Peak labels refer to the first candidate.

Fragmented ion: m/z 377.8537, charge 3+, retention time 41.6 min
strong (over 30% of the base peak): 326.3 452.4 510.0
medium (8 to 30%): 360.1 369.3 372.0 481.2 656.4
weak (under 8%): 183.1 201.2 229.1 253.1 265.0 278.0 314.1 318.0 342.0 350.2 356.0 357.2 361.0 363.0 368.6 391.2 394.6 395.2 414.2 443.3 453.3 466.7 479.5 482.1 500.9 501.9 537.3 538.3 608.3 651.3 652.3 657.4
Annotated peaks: [(201.2, "a(2)"), (229.1, "b(2)"), (326.3, "y(5)²⁺"), (372.0, "precursor-H2O³⁺"), (391.2, "y(3)"), (452.4, "y(7)²⁺"), (481.2, "b(4)"), (482.1, "b(4) isotope"), (510.0, "y(8)²⁺"), (651.3, "y(5)")]
Ranking: {"LDDHPYPFK": "99%"}
Modified residues: none
Theoretical neutral mass: 1130.5397 Da
Share of listed intensity explained: 62%
Backbone bonds with an ion: 4 of 8
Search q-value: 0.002
Protein match: Xaa-Pro dipeptidase (pepQ, Q8X8I1)
Position in protein: 43-51
Observed mass: 1130.539 Da
Order taken from the database: D3-H4, P5-Y6, P7-K9

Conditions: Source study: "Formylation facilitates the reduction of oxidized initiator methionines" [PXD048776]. The sample was taken from Escherichia coli. The sample: method: C18 nanoLC, Orbitrap Fusion Lumos, positive mode, DDA CID. The proteins were cleaved with trypsin. The method of fragmentation was CID. Fragment tolerance: 0.5 m/z.